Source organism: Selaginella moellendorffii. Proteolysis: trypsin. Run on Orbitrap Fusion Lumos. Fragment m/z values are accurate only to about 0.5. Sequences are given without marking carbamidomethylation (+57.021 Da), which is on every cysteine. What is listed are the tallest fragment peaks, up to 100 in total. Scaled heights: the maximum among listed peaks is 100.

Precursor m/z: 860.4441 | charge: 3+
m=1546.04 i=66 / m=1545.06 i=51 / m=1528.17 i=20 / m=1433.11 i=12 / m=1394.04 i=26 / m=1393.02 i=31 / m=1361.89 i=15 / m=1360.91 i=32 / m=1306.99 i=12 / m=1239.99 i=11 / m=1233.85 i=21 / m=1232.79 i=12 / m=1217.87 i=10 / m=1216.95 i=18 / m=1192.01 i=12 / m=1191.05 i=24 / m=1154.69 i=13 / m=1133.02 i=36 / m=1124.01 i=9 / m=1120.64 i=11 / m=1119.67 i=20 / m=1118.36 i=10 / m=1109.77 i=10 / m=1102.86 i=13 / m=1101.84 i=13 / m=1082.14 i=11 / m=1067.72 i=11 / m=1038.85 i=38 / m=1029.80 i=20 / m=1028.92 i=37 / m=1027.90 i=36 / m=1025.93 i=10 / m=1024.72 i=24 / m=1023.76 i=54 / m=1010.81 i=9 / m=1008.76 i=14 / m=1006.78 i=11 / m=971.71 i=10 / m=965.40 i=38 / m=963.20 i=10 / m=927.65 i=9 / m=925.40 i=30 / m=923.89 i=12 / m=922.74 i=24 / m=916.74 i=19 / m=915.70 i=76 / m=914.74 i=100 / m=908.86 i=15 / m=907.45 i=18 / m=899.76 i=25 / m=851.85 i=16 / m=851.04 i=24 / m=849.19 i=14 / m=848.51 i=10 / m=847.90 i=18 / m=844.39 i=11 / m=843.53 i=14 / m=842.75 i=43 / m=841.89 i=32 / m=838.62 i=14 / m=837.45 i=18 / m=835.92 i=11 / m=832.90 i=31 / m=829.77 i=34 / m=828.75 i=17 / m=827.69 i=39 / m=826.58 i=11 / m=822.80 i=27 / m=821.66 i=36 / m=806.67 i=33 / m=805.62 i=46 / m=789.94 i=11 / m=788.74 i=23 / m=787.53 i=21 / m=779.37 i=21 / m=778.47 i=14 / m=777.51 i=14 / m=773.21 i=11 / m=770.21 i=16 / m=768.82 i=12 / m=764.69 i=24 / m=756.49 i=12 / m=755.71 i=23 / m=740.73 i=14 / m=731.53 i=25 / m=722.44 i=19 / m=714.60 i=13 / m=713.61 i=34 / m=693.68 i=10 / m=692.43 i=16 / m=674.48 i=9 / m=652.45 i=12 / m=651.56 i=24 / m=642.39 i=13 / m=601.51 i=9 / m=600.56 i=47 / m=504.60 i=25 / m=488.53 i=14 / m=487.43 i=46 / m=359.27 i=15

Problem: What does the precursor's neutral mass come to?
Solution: The neutral mass is 2578.310 Da, from (m/z − 1.00728) × 3.

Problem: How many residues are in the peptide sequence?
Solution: Residues: 25.

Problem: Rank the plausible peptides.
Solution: NASPTM[Oxidation]LPSNPLGFITTGLFSAQAK (secure)

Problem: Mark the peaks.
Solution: 504.60 (y5), 642.39 (y12^2+), 651.56 (y6), 652.45 (y6 isotope), 713.61 (b14-H2O^2+ or b7-H2O), 722.44 (b14^2+), 731.53 (b7), 764.69 (y7), 779.37 (b15^2+), 821.66 (y8), 829.77 (b16^2+), 832.90 (y16^2+), 899.76 (b18-H2O^2+), 908.86 (b18^2+), 922.74 (y9), 923.89 (y9 isotope), 925.40 (y18^2+), 965.40 (b19^2+), 1023.76 (y10), 1024.72 (y10 isotope), 1038.85 (b20^2+), 1082.14 (b21^2+)

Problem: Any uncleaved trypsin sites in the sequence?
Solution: Count: 0.

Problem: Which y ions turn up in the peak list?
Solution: y5, y6, y7, y8, y9, y10, y12, y16 and y18.

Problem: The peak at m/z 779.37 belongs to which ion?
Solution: m/z 779.37 is identified as b15^2+, representing the first 15 residues (NASPTMLPSNPLGFI), charge 2+.